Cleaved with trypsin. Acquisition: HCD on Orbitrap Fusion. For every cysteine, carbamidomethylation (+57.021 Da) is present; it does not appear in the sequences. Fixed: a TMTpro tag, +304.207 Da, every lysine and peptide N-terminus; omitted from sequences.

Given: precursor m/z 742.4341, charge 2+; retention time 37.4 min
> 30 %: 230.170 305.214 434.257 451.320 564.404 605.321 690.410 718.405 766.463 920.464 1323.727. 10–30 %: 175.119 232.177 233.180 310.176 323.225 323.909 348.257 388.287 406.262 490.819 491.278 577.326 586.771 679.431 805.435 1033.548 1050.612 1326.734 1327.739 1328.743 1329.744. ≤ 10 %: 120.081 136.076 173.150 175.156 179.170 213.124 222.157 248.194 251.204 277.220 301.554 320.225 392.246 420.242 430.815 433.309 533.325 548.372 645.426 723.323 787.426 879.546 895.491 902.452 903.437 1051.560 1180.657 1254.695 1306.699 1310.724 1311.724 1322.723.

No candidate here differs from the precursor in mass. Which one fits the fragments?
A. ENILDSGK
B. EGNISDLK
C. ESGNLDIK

EGNISDLK, labeled B.

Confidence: high, 99%
What each peak is:
- y1, 451.320
- y2, 564.404
- y3, 679.431
- y4, 766.463
- y5, 879.546
- y7, 1050.612
- b1, 434.257
- b2, 491.278
- b3, 605.321
- b4, 718.405
- b5, 805.435
- b6, 920.464
- b7, 1033.548
- y1-H2O, 433.309
- b5-H2O, 787.426
- b6-H2O, 902.452
- b6-NH3, 903.437
- a1, 406.262
- a3, 577.326
- a4, 690.410
- intact tag, 305.214